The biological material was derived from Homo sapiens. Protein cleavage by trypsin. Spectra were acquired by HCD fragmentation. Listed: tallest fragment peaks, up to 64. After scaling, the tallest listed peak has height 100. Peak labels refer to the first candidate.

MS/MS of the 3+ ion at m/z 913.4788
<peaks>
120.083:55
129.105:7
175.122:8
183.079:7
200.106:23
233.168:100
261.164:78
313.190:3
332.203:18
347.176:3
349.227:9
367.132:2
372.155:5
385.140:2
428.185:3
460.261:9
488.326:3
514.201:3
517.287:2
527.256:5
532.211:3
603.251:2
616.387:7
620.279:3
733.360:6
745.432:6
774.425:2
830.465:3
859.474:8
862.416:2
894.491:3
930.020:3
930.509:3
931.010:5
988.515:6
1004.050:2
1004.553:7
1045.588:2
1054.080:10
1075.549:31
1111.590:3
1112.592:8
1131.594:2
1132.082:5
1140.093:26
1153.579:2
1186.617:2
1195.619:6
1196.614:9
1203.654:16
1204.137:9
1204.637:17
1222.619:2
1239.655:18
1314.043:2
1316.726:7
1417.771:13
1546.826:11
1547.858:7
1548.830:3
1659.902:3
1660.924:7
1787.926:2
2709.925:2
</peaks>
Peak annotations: {"y1 +R": 175.12, "y4 +TLV": 488.33, "y5 +Q": 616.39, "y6 +E": 745.43, "y7 +N": 859.47, "y8 +E": 988.52, "y9 +S": 1075.55, "y10 +K": 1203.65, "y11 +L": 1316.73, "y12 +T": 1417.77, "y13 +E": 1546.83, "y14 +L": 1659.90, "y14(2+)": 830.47, "y15(2+) +Q": 894.49, "y16(2+) +A": 930.02, "y18(2+) +TF": 1054.08, "y19(2+) +D": 1111.59, "y20(2+) +G": 1140.09, "y21(2+) +Q": 1204.14, "y22(2+) +A": 1239.66, "b2 +FL": 261.16, "b3 +A": 332.20, "b4 +Q": 460.26, "b5 +G": 517.29, "b7 +DT": 733.36, "y10-17": 1186.62, "y20-17(2+)": 1131.59, "y21-17(2+)": 1195.62, "b8-18": 862.42, "a2": 233.17, "int AQ": 200.11, "int LAQ": 313.19, "int FAQ": 347.18, "int NEQ": 372.16, "imm. F": 120.08, "y21(2+) iso1": 1204.64}
Sequence: FLAQGDTFAQLETLKSENEQTLVR
Confidence: almost certain
Other possibilities: none in contention
Mods: none
Chemical formula: C120H192N32O41
Mass error: +8.1 ppm
Source protein: Outer dynein arm-docking complex subunit 3 (ODAD3, A5D8V7)
Order not shown by the fragments: F1-L2, T21-V23